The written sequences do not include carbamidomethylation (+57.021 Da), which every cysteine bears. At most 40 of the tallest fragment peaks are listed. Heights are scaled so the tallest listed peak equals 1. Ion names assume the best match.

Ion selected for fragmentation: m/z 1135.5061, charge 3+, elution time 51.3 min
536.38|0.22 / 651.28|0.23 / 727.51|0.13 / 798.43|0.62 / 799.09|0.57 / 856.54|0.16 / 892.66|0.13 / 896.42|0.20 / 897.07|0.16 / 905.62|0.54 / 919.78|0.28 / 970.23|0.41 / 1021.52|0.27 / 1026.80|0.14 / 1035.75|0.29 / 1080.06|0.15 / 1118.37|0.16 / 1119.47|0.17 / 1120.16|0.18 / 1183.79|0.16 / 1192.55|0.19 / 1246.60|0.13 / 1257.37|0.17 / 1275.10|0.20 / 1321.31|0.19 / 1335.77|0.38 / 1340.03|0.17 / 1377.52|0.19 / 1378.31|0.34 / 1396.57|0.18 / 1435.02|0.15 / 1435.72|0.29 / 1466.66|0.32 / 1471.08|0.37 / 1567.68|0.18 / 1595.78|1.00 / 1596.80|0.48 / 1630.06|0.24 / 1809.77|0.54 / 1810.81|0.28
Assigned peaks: {"y5": 536.38, "y6 +D": 651.28, "y8 +QL": 892.66, "y9 +E": 1021.52, "y11 +WQ": 1335.77, "y13 +PY": 1595.78, "y13++": 798.43, "y16++ +GGQ": 919.78, "y17++ +T": 970.23, "y19++ +GY": 1080.06, "y22++ +TEC": 1275.10, "y23++ +E": 1340.03, "y24++ +L": 1396.57, "b6": 727.51, "b7 +E": 856.54, "b10 +TEC": 1246.60, "b12 +GY": 1466.66, "b13 +T": 1567.68, "b16 +GGQ": 1809.77, "b16++": 905.62, "b18++ +PY": 1035.75, "b20++ +WQ": 1192.55, "b21++ +E": 1257.37, "b22++ +Q": 1321.31, "b23++ +L": 1377.52, "b24++ +D": 1435.02, "b25++ +A": 1471.08, "b28++ +GNF": 1630.06, "b16-H2O++": 896.42, "b19-H2O++": 1119.47, "b20-H2O++": 1183.79, "y13 isotope": 1596.80, "b16 isotope": 1810.81}
Suggested sequence: AHEYLLETECGYTGGQPYWQEQLDAGNFK
How sure: 0.99
Modifications: only the fixed ones; Theoretical neutral mass: 3403.5092 Da; Precursor error: -3.7 ppm; Intensity explained: 83%; Cleavages seen: 15 of 28; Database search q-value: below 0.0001; Precursor neutral mass: 3403.496 Da

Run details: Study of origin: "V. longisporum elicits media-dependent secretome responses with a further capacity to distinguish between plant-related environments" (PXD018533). The origin of the sample is Verticillium longisporum. Sample conditions: strain: Vl43; material: culture supernatant (exoproteome); medium: simulated xylem medium; time: 4 days in test medium after 4 days pre-culture. Protein digestion was performed with trypsin. Acquisition details: instrument LTQ Orbitrap Velos, fragmentation CID. Fragments were measured at unit resolution, so match them within 0.5 m/z.